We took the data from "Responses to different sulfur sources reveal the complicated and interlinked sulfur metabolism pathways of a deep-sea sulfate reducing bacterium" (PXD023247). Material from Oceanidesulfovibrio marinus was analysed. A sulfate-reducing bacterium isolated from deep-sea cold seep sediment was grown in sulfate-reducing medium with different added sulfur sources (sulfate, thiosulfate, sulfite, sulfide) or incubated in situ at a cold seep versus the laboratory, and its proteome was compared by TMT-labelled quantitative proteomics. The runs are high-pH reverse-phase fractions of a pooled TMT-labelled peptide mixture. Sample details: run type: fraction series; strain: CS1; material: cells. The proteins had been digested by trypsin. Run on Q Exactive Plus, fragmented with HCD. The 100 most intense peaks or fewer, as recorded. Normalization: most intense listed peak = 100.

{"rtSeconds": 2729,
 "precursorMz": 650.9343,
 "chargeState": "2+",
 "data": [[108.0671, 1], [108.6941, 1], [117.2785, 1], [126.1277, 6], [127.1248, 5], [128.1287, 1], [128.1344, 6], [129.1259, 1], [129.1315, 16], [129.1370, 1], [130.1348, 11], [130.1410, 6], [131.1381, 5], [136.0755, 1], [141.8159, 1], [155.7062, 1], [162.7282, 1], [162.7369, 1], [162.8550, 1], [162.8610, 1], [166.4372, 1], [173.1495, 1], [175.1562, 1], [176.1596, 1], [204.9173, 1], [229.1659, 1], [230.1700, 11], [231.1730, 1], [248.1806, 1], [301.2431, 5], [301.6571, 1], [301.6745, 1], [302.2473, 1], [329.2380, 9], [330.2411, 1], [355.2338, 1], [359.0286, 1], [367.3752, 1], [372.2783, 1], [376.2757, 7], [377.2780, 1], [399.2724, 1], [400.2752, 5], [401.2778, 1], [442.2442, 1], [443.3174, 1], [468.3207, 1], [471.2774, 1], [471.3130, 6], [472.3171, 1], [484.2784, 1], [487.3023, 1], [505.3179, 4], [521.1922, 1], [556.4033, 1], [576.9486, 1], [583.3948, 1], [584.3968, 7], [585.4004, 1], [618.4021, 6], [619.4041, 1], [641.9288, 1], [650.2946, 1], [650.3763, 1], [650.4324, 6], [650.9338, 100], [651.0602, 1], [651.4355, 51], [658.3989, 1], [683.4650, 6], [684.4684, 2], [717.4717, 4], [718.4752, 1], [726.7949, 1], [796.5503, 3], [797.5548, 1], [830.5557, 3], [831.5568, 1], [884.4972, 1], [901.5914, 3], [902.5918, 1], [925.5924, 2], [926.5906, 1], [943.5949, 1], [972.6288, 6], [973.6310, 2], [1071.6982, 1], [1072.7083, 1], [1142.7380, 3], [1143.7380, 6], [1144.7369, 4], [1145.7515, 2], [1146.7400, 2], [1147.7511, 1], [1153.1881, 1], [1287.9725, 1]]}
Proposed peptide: (+229.16)-VAALVLEK(+229.16)
Assignment confidence: very strong
Modified residues: a TMT 6/10/11-plex tag on the N-terminus and a TMT 6/10/11-plex tag on K8
Chemical formula: C55[13C]8H111N11[15N]2O15
Mass error: +0.7 ppm
Explained intensity: 88%
Cleavages seen: 7 of 7
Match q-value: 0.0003
Source protein: Tripartite tricarboxylate transporter substrate binding protein (DQK91_02585, A0A6P1ZQS4)
Organism: Oceanidesulfovibrio marinus
Termini: one end was not made by the enzyme
Residues whose order the peaks leave open: none
Identified fragments: reporter at 126.13, reporter at 127.12, reporter at 128.13, reporter at 128.13, reporter at 129.13, reporter at 129.13, reporter at 129.14, reporter at 130.13, reporter at 130.14, reporter at 131.14, whole tag at 230.17, whole tag isotope at 231.17, a(1) at 301.24, a(1) isotope at 302.25, b(1) at 329.24, b(1) isotope at 330.24, int AALV at 355.23, a(2) at 372.28, y(1) at 376.28, y(1) isotope at 377.28, b(2) at 400.28, b(2) isotope at 401.28, a(3) at 443.32, b(3) at 471.31, b(3) isotope at 472.32, y(2)-H2O at 487.30, y(2) at 505.32, a(4) at 556.40, b(4) at 584.40, b(4) isotope at 585.40, y(3) at 618.40, y(3) isotope at 619.40, precursor-H2O++ at 641.93, precursor++ at 650.93, precursor++ isotope at 651.44, b(5) at 683.47, b(5) isotope at 684.47, y(4) at 717.47, y(4) isotope at 718.48, b(6) at 796.55, b(6) isotope at 797.55, y(5) at 830.56, y(5) isotope at 831.56, y(6) at 901.59, y(6) isotope at 902.59, b(7) at 925.59, b(7) isotope at 926.59, y(7) at 972.63, y(7) isotope at 973.63